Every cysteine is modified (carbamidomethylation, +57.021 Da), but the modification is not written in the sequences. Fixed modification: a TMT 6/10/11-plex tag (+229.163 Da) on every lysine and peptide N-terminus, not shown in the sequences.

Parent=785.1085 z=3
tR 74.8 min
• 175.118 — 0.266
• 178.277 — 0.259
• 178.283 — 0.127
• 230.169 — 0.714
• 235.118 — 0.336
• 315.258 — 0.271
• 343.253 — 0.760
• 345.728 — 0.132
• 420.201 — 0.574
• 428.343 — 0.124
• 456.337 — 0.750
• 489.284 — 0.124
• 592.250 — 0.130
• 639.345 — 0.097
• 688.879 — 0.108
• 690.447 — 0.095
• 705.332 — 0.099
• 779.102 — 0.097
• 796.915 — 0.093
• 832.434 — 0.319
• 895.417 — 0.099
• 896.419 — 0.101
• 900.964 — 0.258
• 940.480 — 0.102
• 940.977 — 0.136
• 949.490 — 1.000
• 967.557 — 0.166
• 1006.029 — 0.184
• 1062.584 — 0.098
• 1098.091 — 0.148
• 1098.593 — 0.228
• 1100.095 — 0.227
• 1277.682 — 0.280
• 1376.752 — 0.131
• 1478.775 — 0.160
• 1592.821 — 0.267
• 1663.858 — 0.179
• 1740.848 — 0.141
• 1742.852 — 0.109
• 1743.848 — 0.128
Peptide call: LLPHASEVSQKIGDNMR
Probability correct: 0.99
Formula: C96[13C]8H175N27[15N]2O30S
Explained intensity: 82%
Protein: Apolipoprotein A-IV (APOA4, A0A8P0SHW2)
Protein positions: 113-129
Neutral mass: 2352.304 Da
Order not shown by the fragments: S6-E7, S9-Q10, G13-D14, N15-M16
Marked peaks:
• 175.118 — 0.266 = y1
• 178.277 — 0.259 = unassigned
• 178.283 — 0.127 = unassigned
• 230.169 — 0.714 = cleaved tag
• 235.118 — 0.336 = int PH
• 315.258 — 0.271 = a1
• 343.253 — 0.760 = b1
• 345.728 — 0.132 = b4++
• 420.201 — 0.574 = y3
• 428.343 — 0.124 = a2
• 456.337 — 0.750 = b2
• 489.284 — 0.124 = b7++
• 592.250 — 0.130 = y5
• 639.345 — 0.097 = y9++
• 688.879 — 0.108 = y10++
• 690.447 — 0.095 = b4
• 705.332 — 0.099 = y6
• 779.102 — 0.097 = precursor-H2O+++
• 796.915 — 0.093 = y12++
• 832.434 — 0.319 = y13++
• 895.417 — 0.099 = unassigned
• 896.419 — 0.101 = unassigned
• 900.964 — 0.258 = y14++
• 940.480 — 0.102 = y15-H2O++
• 940.977 — 0.136 = y15-NH3++
• 949.490 — 1.000 = y15++
• 967.557 — 0.166 = b14++
• 1006.029 — 0.184 = y16++
• 1062.584 — 0.098 = y7
• 1098.091 — 0.148 = unassigned
• 1098.593 — 0.228 = unassigned
• 1100.095 — 0.227 = unassigned
• 1277.682 — 0.280 = y9
• 1376.752 — 0.131 = y10
• 1478.775 — 0.160 = unassigned
• 1592.821 — 0.267 = y12
• 1663.858 — 0.179 = y13
• 1740.848 — 0.141 = unassigned
• 1742.852 — 0.109 = unassigned
• 1743.848 — 0.128 = unassigned

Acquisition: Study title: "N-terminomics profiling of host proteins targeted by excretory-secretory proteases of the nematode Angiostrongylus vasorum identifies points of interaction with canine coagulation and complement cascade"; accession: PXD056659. Species listed for the study: Canis lupus familiaris and Angiostrongylus vasorum. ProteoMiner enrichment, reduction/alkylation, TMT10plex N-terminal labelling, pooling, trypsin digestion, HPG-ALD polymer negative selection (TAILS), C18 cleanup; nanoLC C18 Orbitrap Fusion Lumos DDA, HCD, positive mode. Experimental condition: material: plasma (citrate); health: healthy; tmt channels: Angiostrongylus vasorum ESP-treated and PBS control, 5 dogs each; extract: post-polymer N-terminal peptides (TAILS). Cleavage enzyme: trypsin. Instrument: Orbitrap Fusion Lumos (fragmentation by HCD).